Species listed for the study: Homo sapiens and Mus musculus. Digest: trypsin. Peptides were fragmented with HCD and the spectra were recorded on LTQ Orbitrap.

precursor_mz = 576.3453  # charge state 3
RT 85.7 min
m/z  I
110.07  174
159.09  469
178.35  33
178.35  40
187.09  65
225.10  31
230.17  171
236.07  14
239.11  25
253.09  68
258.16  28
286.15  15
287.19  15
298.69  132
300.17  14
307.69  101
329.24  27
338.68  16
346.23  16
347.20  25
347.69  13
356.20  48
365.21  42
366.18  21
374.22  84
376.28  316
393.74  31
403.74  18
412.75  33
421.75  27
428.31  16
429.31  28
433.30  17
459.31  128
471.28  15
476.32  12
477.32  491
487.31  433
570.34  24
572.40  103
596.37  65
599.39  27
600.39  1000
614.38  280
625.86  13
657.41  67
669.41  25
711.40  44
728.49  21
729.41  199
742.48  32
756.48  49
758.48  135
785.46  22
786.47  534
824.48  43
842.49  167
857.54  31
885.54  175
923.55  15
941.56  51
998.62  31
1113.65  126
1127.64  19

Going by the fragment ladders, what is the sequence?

Precursor record: m/z 576.3453 | charge 3+ | neutral mass 1726.014 Da.

y series, read from the C-terminus, starting from water plus a proton (19.018):
y1 376.28: +357.26 = K(+229.16)
y2 477.32: +101.04 = T
y3 614.38: +137.06 = H
y4 729.41: +115.03 = D
y5 842.49: +113.08 = L/I
y6 941.56: +99.07 = V
y7 1127.64: +186.08 = W
End of the y ladder to MH+: 599.38 = a gap, not read here

b fragments, read from the N-terminus, starting with one proton (1.007):
b1 287.19: +286.18 = G with the terminal +229.16
b2 374.22: +87.03 = S
b3 487.31: +113.09 = L/I
b4 600.39: +113.08 = L/I
b5 786.47: +186.08 = W
b6 885.54: +99.07 = V
b7 998.62: +113.08 = L/I
b8 1113.65: +115.03 = D
Gap between the last b ion and the whole peptide (MH+, less water): 595.36 = a gap, not read here

The matched peptide reads (tmt)-GSLLWVLDHTK(tmt) and has a calculated mass of 1726.018 Da. The masses do not tell L from I, so that choice is not read from the ladders.

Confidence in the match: 99%
Assigned peaks: 110.07: H immonium | 159.09: W immonium | 225.10: internal-DH-CO | 230.17: intact tag | 239.11: internal-HT | 253.09: internal-DH | 258.16: internal-WV-CO | 286.15: internal-WV | 287.19: b1 | 298.69: y3-H2O 2+ | 300.17: internal-LW | 307.69: y3 2+ | 346.23: a2 | 356.20: y4-H2O 2+ | 365.21: y4 2+ | 366.18: internal-LDH | 374.22: b2 | 376.28: y1 | 412.75: y5-H2O 2+ | 421.75: y5 2+ | 459.31: a3 | 471.28: y6 2+ | 477.32: y2 | 487.31: b3 | 570.34: parent-H2O 3+ | 572.40: a4 | 596.37: y3-H2O | 600.39: b4 | 614.38: y3 | 625.86: b9 2+ | 711.40: y4-H2O | 729.41: y4 | 758.48: a5 | 786.47: b5 | 824.48: y5-H2O | 842.49: y5 | 857.54: a6 | 885.54: b6 | 923.55: y6-H2O | 941.56: y6 | 998.62: b7 | 1113.65: b8 | 1127.64: y7